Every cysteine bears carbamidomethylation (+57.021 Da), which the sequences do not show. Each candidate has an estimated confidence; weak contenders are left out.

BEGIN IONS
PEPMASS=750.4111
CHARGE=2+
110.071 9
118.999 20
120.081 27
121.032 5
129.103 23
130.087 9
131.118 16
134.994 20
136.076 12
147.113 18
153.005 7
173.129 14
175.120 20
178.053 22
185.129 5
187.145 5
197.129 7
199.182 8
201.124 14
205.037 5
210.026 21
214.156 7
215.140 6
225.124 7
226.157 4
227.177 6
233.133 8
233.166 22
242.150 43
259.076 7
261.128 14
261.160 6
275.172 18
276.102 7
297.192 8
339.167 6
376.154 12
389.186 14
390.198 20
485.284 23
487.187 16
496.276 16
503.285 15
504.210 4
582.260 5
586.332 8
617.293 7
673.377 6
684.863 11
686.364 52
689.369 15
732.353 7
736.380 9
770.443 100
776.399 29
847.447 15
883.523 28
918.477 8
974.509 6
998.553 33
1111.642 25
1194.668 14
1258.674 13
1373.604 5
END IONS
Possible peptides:
- IQM[Oxidation]LDLPGIIDGAK, 0.99
Modifications: oxidation on M3
Formula: C66H114N16O21S
Precursor mass error: +0.8 ppm
Bond coverage: 10 of 13
Peak labels: 129.103 (y1-H2O), 130.087 (y1-NH3), 147.113 (y1), 199.182 (int. II-CO), 201.124 (y2-NH3), 214.156 (a2), 225.124 (b2-NH3), 227.177 (int. II), 233.133 (int. M[Oxidation]L-CO), 242.150 (b2), 261.128 (int. M[Oxidation]L), 275.172 (y3), 276.102 (int. QM[Oxidation]), 376.154 (int. M[Oxidation]LD), 389.186 (b3), 390.198 (y4), 496.276 (int. PGIID), 503.285 (y5), 504.210 (int. QM[Oxidation]LD), 617.293 (b5), 673.377 (y7), 684.863 (y13-H2O(2+)), 770.443 (y8), 883.523 (y9), 998.553 (y10), 1111.642 (y11), 1194.668 (y12-CH4SO), 1258.674 (y12)

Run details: Species in the dataset: Chlamydomonas reinhardtii and Saccharomyces cerevisiae. Proteolysis: trypsin. Recorded on Q Exactive HF. These are deconvoluted peaks, so an ion of higher charge, the precursor included, can appear at its 1+ m/z.